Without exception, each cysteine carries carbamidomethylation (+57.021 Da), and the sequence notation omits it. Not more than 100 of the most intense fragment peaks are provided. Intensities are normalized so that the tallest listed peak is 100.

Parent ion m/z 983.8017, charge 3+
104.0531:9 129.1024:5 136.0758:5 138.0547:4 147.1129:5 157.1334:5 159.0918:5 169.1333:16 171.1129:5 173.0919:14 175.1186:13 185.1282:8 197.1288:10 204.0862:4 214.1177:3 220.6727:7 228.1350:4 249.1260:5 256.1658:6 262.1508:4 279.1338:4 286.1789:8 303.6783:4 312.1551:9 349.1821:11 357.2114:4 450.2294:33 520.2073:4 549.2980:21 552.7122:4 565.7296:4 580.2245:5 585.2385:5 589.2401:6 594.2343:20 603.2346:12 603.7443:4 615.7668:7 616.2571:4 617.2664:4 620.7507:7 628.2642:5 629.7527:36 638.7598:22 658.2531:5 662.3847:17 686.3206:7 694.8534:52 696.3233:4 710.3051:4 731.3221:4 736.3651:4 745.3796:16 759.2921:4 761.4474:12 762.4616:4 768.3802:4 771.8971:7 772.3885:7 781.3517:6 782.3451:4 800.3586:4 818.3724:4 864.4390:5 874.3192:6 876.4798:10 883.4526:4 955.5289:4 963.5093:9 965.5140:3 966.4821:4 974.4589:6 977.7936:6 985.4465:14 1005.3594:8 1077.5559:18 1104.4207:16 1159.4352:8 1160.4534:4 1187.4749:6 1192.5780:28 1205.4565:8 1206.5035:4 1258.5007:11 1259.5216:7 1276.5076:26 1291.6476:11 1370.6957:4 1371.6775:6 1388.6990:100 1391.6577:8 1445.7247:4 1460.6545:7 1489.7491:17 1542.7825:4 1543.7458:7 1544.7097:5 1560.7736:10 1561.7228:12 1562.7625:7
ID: GTMCAHTDMVTAIATPVDNSDVIVTSSR - 0.99
Calculated mass: 2948.3678 Da; Error: +5.2 ppm; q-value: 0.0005; Protein: Small ribosomal subunit protein RACK1y (RACK1B, Q9C4Z6); Precursor neutral mass: 2948.383 Da
Matched peaks: 104.0531: imm(M) | 157.1334: int AI-CO | 169.1333: int PV-CO | 173.0919: int TA | 175.1186: y1 | 185.1282: int AI | 197.1288: int PV | 256.1658: int AIA | 262.1508: y2 | 312.1551: int PVD | 349.1821: y3 | 357.2114: int TAIA | 450.2294: y4 | 549.2980: y5 | 552.7122: b10++ | 594.2343: b11-H2O++ | 603.2346: b11++ | 629.7527: b12-H2O++ | 638.7598: b12++ | 658.2531: b6 | 662.3847: y6 | 694.8534: y13++ | 736.3651: y14-H2O++ | 745.3796: y14++ | 759.2921: b7 | 761.4474: y7 | 771.8971: y15-H2O++ | 772.3885: y15-NH3++ | 781.3517: b15++ | 864.4390: y17-NH3++ | 874.3192: b8 | 876.4798: y8 | 963.5093: y9 | 977.7936: parent-H2O+++ | 1005.3594: b9 | 1077.5559: y10 | 1104.4207: b10 | 1187.4749: b11-H2O | 1192.5780: y11 | 1205.4565: b11 | 1258.5007: b12-H2O | 1276.5076: b12 | 1291.6476: y12 | 1370.6957: y13-H2O | 1371.6775: y13-NH3 | 1388.6990: y13 | 1489.7491: y14 | 1542.7825: y15-H2O | 1543.7458: y15-NH3 | 1560.7736: y15

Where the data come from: The sample was obtained from Arabidopsis thaliana. Conditions of this sample: material: anthers; time: flower stage 12-15; genotype: QQS overexpression (35S:QQS-Flag); extract: anti-FLAG immunoprecipitation. The digesting enzyme was trypsin. MS2 spectra: HCD, acquired on LTQ.